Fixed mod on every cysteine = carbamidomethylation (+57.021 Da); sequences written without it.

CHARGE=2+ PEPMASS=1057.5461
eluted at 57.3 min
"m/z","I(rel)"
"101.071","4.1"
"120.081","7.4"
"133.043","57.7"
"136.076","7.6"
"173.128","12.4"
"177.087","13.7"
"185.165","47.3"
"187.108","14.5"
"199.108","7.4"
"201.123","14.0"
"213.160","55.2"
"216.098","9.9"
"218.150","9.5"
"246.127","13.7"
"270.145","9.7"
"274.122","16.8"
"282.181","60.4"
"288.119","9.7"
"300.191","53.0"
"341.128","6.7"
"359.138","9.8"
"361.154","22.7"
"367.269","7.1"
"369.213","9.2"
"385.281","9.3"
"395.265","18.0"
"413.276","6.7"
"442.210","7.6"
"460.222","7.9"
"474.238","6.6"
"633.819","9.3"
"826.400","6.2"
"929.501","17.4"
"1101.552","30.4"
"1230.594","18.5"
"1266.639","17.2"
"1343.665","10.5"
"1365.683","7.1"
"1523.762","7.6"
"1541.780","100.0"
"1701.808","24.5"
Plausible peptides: {"IVSLCPTLEGDRPISAEVSA": "strong"}
Molecular formula: C90H152N24O32S
Theoretical neutral mass: 2113.0725 Da
Precursor error: +2.4 ppm
Intensity explained: 85%
Source protein: Putative OxPP cycle protein OpcA (opcA, Q54709)
Location: 141-160
Organism: Synechococcus elongatus
Precursor neutral mass: 2113.078 Da
Peptide ends: one end was not made by the enzyme
Marked peaks: 177.087 y(2), 929.501 y(9), 1101.552 y(11), 1230.594 y(12), 1541.780 y(15), 1701.808 y(16), 213.160 b(2), 300.191 b(3), 413.276 b(4), 1523.762 y(15)-H2O, 282.181 b(3)-H2O, 395.265 b(4)-H2O, 185.165 a(2), 385.281 a(4), 173.128 int(SL-CO), 187.108 int(VS), 199.108 int(PT), 201.123 int(SL), 246.127 int(LC-CO), 274.122 int(LC), 288.119 int(SAE), 341.128 int(CPT-H2O), 359.138 int(CPT), 361.154 int(SLC), 369.213 int(PISA), 460.222 int(VSLC), 133.043 imm C(cam)

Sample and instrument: The biological material was derived from Synechococcus elongatus PCC 7942 = FACHB-805. Recorded for this sample: strain: PCC 7942; material: isolated thylakoid membranes; genotype: wild type; medium: BG11; treatment: growth light (40 µmol photons m-2 s-1); time: 14 days. The proteins were cleaved with trypsin. These spectra were measured on Q Exactive.